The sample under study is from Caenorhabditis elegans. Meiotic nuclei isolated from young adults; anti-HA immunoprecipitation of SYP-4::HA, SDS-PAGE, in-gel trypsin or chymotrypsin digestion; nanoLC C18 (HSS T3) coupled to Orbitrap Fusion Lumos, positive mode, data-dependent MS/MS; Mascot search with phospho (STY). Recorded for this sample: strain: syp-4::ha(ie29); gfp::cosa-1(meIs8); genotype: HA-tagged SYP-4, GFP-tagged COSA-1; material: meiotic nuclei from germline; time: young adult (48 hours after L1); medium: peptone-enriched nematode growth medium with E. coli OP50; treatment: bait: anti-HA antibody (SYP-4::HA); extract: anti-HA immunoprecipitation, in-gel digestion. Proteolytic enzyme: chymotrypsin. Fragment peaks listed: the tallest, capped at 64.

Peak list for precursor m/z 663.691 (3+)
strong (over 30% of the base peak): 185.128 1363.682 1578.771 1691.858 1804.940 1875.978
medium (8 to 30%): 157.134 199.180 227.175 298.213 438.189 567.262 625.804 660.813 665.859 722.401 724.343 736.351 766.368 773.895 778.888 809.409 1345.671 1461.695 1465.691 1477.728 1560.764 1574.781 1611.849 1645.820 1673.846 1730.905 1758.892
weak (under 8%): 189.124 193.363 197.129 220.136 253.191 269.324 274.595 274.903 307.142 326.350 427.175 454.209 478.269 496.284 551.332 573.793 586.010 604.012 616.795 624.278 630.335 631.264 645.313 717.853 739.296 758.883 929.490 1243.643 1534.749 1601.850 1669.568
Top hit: IAIITNPVNSTVPIASEVL and a calcium ion in place of two protons (+37.947 Da), position not fixed by the fragments, 40%
Neutral mass: 1988.051 Da
Matched peaks: a2 at 157.134 | b2 at 185.128 | int. PV at 197.129 | int. II-CO at 199.180 | int. II at 227.175 | b3 at 298.213 | y7 at 766.368 | y13-H2O at 1345.671 | y13 at 1363.682 | y14 at 1477.728 | y15-H2O at 1560.764 | y15 at 1578.771 | y16-H2O at 1673.846 | y16 at 1691.858 | a17 at 1730.905 | b17 at 1758.892 | y17 at 1804.940 | y18 at 1875.978